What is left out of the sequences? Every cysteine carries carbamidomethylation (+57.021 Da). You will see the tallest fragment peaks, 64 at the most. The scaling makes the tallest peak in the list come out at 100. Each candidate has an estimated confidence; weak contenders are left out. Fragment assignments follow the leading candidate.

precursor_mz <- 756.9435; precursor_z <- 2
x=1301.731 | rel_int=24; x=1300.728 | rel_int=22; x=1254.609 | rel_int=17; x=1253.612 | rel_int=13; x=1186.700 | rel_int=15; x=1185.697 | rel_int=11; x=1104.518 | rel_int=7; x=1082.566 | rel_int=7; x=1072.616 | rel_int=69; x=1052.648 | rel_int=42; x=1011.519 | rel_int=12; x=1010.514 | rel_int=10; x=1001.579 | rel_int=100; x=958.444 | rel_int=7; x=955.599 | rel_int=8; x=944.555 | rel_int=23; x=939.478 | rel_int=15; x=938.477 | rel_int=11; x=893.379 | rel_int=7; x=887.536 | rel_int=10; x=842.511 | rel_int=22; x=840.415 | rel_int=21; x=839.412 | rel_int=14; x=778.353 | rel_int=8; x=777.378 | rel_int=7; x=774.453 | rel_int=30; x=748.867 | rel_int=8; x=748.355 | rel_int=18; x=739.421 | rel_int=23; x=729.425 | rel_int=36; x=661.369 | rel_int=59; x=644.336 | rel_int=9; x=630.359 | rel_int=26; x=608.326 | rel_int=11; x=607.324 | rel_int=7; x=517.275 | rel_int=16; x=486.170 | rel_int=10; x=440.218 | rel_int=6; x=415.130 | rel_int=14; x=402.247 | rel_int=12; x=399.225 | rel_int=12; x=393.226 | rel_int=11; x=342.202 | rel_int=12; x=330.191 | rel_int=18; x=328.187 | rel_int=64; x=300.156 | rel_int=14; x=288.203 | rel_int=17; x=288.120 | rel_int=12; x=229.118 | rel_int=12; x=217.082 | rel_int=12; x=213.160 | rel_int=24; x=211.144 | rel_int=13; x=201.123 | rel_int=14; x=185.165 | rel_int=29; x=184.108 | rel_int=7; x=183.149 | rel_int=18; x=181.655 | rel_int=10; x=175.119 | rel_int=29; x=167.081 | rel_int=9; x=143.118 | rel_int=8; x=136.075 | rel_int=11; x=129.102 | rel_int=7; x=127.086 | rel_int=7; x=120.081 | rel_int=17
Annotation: 175.12: y1 +R | 288.20: y2 +L | 661.37: y5 +PFE | 774.45: y6 +L | 887.54: y7 +L | 944.56: y8 +G | 1001.58: y9 +G | 1072.62: y10 +A | 1185.70: y11 +L | 1300.73: y12 +D | 213.16: b2 +VL | 328.19: b3 +D | 644.34: y5-NH3 | 185.17: a2 | 183.15: int. LP-CO | 201.12: int. LD-CO | 211.14: int. LP | 229.12: int. LD | 300.16: int. DLA | 342.20: int. LDL | 120.08: immonium F | 1186.70: y11 isotope | 1301.73: y12 isotope
Candidates, best first: {"VLDLAGGLLPFELR": "confident"}
Calculated mass: 1511.8712 Da
Error: +0.8 ppm
Backbone bonds with an ion: 10 of 13
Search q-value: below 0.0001
Organism: Mycobacterium tuberculosis
Residues whose order the peaks leave open: V1-L2, P10-E12
Probable co-eluting peptide: SEALGLGVM(ox)TELPLLVIDVQR, 3+, precursor 757.09. Ions: 217.08: b2 | 288.12: b3 | 402.25: y3 | 517.28: y4 | 630.36: y5 | 729.43: y6 | 842.51: y7 | 955.60: y8 | 1052.65: y9 | 1104.52: b11

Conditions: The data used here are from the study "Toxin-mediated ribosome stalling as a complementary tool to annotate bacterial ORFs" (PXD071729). Sample species: Mycobacterium tuberculosis H37Rv. Digestion enzyme: trypsin. Run on Orbitrap Eclipse.